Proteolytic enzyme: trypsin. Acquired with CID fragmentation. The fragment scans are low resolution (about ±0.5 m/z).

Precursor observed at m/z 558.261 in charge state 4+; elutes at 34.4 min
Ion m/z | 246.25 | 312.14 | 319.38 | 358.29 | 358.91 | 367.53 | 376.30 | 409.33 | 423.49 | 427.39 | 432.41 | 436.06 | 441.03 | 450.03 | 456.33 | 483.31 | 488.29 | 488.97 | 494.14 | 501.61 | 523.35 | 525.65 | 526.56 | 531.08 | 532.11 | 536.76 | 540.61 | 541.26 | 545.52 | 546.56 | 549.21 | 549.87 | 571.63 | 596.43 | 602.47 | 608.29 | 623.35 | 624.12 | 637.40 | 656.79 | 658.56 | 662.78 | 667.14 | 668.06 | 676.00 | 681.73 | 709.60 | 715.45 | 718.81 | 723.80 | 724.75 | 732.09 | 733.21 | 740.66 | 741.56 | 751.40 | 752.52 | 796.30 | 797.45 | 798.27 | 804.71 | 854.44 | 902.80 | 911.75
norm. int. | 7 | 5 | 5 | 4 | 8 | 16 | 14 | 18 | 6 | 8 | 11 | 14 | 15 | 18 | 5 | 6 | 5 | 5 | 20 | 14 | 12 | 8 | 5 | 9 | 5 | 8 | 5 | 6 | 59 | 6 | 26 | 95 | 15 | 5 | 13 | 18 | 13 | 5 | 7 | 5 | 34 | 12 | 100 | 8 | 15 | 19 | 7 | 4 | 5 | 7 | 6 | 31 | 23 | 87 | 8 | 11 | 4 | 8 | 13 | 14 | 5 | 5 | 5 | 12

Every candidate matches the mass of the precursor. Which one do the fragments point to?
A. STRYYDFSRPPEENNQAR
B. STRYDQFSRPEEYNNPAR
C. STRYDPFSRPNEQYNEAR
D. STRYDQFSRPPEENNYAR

D, STRYDQFSRPPEENNYAR.

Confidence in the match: 0.99
Ion assignments:
  246.25 y2
  409.33 y3
  523.35 y4
  637.40 y5
  545.52 y9^2
  667.14 y11^2
  740.66 y12^2
  494.14 y12^3
  804.71 y13^2
  681.73 y16^3
  751.40 b6
  376.30 b6^2
  450.03 b7^2
  571.63 b9^2
  797.45 b13^2
  854.44 b14^2
  911.75 b15^2
  608.29 b15^3
  623.35 b5 or y10^2
  752.52 b6+i